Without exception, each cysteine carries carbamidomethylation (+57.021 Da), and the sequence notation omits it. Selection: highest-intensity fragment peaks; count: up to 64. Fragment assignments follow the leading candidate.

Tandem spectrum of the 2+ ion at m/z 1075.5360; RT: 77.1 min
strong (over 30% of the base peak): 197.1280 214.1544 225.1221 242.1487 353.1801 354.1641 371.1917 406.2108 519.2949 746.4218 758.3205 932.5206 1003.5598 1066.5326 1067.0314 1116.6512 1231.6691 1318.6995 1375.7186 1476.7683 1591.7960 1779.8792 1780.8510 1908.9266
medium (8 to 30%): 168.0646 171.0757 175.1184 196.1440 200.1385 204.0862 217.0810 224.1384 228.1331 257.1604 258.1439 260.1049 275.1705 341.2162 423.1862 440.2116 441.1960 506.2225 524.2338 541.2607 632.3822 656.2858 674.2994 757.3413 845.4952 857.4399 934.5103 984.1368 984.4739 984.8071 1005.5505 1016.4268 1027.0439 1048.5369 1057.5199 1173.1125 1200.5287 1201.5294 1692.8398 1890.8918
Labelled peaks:
y2 +QK	275.1705
y3 +M	406.2108
y4 +L	519.2949
y5 +I	632.3822
y6 +N	746.4218
y7 +V	845.4952
y8 +S	932.5206
y9 +A	1003.5598
y10 +L	1116.6512
y11 +D	1231.6691
y12 +S	1318.6995
y13 +G	1375.7186
y14 +T	1476.7683
y15 +D	1591.7960
y16 +T	1692.8398
y17 +S	1779.8792
y18 +E	1908.9266
b2 +QI	242.1487
b3 +E	371.1917
b6 +STD	674.2994
y2-18	257.1604
y2-17	258.1439
y18-18	1890.8918
b2-18	224.1384
b2-17	225.1221
b3-18	353.1801
b3-17	354.1641
b4-18	440.2116
b4-17	441.1960
b5-18	541.2607
b6-18	656.2858
b7-18	757.3413
b7-17	758.3205
b12-18	1200.5287
b12-17	1201.5294
a2	214.1544
precursor-18^2+	1066.5326
internal NI-28	200.1385
internal ES	217.0810
internal NI	228.1331
internal MQ	260.1049
internal NIL	341.2162
precursor-18^2+ iso1	1067.0314
What it could be:
1) QIESTDTGSDLASVNILMQK 99%
Modified residues: none
Calculated monoisotopic mass: 2149.0573 Da
Explained intensity: 80%
Backbone bonds with an ion: 17 of 19
Residues whose order the peaks leave open: Q1-I2, Q19-K20

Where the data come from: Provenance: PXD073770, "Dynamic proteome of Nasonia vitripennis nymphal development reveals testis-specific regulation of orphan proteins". In terms of species, the sample is from Nasonia vitripennis. Proteolytic enzyme: trypsin. These spectra were measured on Q Exactive HF.